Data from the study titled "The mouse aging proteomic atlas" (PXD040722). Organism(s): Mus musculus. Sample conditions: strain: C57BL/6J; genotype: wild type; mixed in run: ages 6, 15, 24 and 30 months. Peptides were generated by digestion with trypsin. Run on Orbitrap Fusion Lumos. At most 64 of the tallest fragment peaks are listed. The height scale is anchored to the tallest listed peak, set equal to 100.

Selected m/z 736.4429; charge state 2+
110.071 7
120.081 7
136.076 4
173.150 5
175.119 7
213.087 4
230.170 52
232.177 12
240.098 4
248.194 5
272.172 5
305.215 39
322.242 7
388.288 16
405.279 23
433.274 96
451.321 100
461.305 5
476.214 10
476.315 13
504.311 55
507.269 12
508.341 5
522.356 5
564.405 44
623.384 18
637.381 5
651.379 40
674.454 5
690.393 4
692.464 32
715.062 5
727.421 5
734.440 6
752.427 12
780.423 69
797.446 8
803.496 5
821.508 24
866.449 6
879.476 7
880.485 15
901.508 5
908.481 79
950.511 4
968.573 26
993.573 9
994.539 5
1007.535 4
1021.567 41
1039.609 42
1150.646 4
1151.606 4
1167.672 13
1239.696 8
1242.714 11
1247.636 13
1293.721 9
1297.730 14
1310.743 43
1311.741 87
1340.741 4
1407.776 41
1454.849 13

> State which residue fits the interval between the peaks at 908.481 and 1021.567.
The separation is 113.086, consistent with leucine or isoleucine (L/I) at residue mass 113.084.

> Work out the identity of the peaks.
y1 +K(tmtpro) (451.32), y2 +I (564.41), y3 +Q (692.46), y4 +E (821.51), y5 +F (968.57), y6 +A (1039.61), b1 +(tmtpro)-Q (433.27), b2 +A (504.31), b3 +F (651.38), b4 +E (780.42), b5 +Q (908.48), b6 +I (1021.57), y3-H2O (674.45), y4-H2O (803.50), a1 (405.28), a2 (476.32), a3 (623.38), a4 (752.43), a5 (880.49), a6 (993.57), int(AFEQ) (476.21), immonium F (120.08), intact tag (305.22)

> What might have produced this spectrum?
* (tmtpro)-QAFEQIK(tmtpro) [confident]

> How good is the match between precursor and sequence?
Error in ppm: +1.4 (calculated m/z 736.4419).

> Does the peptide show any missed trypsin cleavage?
Zero missed sites.

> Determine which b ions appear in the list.
b1, b2, b3, b4, b5 and b6.